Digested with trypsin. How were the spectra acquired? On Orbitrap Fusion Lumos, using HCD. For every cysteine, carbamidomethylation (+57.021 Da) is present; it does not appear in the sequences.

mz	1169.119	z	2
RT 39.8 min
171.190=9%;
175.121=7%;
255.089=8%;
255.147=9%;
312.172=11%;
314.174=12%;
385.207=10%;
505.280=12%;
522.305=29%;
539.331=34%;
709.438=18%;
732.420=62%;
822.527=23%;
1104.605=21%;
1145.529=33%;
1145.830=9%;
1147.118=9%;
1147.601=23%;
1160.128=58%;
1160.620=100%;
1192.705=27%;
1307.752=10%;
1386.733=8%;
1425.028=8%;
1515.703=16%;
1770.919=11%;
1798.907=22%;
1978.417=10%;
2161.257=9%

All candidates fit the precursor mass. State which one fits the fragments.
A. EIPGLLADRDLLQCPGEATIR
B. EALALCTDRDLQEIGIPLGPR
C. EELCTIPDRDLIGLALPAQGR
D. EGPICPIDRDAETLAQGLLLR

Final answer: B, EALALCTDRDLQEIGIPLGPR. The b and y ions that match come to 2 for A, 13 for B, 2 for C and 2 for D.

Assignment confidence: 0.99
Identified fragments: 175.121 = y1+; 255.147 = y2-NH3+; 312.172 = y3-NH3+; 314.174 = b3+; 385.207 = b4+; 522.305 = y5-NH3+; 539.331 = y5+; 709.438 = y7+; 732.420 = y13++; 822.527 = y8+; 1104.605 = y20++; 1145.529 = b10+; 1160.128 = precursor-H2O++; 1160.620 = precursor-NH3++; 1192.705 = y11+; 1307.752 = y12+; 1515.703 = b13+; 1770.919 = a16+; 1798.907 = b16+